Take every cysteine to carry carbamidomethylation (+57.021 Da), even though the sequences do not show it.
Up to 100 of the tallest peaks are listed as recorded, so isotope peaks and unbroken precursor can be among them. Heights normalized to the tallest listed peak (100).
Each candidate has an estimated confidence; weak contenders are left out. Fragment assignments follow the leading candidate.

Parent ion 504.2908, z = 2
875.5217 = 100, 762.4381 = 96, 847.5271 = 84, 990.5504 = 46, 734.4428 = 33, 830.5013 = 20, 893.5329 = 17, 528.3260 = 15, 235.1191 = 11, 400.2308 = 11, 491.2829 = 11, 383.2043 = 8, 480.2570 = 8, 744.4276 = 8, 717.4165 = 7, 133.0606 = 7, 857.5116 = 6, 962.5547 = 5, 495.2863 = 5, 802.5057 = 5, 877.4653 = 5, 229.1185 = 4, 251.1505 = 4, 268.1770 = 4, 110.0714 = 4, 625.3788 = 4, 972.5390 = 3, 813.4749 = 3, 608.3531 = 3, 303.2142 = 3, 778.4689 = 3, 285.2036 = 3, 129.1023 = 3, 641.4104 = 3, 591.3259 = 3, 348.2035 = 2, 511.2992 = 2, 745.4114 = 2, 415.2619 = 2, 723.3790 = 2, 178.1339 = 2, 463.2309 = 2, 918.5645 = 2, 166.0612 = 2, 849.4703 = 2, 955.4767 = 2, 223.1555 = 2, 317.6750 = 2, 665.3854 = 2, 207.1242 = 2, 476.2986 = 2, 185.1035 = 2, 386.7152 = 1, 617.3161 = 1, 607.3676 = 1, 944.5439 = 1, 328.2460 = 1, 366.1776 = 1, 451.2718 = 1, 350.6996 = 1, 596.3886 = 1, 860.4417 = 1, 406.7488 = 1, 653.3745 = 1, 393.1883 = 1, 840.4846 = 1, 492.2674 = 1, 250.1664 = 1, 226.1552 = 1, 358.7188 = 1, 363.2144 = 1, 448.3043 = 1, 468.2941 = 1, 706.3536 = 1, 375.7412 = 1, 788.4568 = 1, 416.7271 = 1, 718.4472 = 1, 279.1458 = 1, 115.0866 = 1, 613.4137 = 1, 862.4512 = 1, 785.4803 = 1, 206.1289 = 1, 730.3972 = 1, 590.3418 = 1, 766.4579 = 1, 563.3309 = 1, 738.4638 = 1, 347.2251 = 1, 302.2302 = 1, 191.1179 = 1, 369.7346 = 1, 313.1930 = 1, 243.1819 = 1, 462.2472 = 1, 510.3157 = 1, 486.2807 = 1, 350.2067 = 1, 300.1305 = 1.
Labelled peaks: 133.06 [y_1], 383.20 [y_3], 480.26 [y_4], 608.35 [y_5], 723.38 [y_6], 285.20 [b_2], 400.23 [b_3], 528.33 [b_4], 625.38 [b_5], 313.19 [b_5²⁺], 762.44 [b_6], 875.52 [b_7], 229.12 [y_2-NH3], 366.18 [y_3-NH3], 462.25 [y_4-H2O], 463.23 [y_4-NH3], 591.33 [y_5-NH3], 706.35 [y_6-NH3], 862.45 [y_7-NH3], 268.18 [b_2-NH3], 510.32 [b_4-H2O], 511.30 [b_4-NH3], 607.37 [b_5-H2O], 744.43 [b_6-H2O], 745.41 [b_6-NH3], 857.51 [b_7-H2O], 734.44 [a_6], 847.53 [a_7], 495.29 [precursor-H2O²⁺], 207.12 [PH-CO internal], 223.16 [HL-CO internal], 226.16 [KP internal], 235.12 [PH internal], 251.15 [HL internal], 348.20 [PHL internal], 363.21 [KPH internal], 476.30 [KPHL internal], 110.07 [H immonium]
Proposed sequence: KRDKPHLN
Conf.: high, 99%
PTMs: none
Chemical formula: C43H74N16O12
Theoretical neutral mass: 1006.5672 Da
Error: -0.2 ppm
Cleavages seen: 6 of 7
Observed mass: 1006.567 Da
Cleavage: one end was not made by the enzyme
Order taken from the database: K1-R2

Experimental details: The sample originates from Caenorhabditis elegans. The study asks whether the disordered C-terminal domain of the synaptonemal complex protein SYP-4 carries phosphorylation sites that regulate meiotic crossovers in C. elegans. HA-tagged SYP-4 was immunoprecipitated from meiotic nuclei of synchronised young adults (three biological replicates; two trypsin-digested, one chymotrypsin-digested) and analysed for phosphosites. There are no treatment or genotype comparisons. Conditions of this sample: strain: syp-4::ha(ie29); gfp::cosa-1(meIs8); genotype: HA-tagged SYP-4, GFP-tagged COSA-1; material: meiotic nuclei from germline; time: young adult (48 hours after L1); medium: peptone-enriched nematode growth medium with E. coli OP50; treatment: bait: anti-HA antibody (SYP-4::HA); extract: anti-HA immunoprecipitation, in-gel digestion. The protease used was chymotrypsin.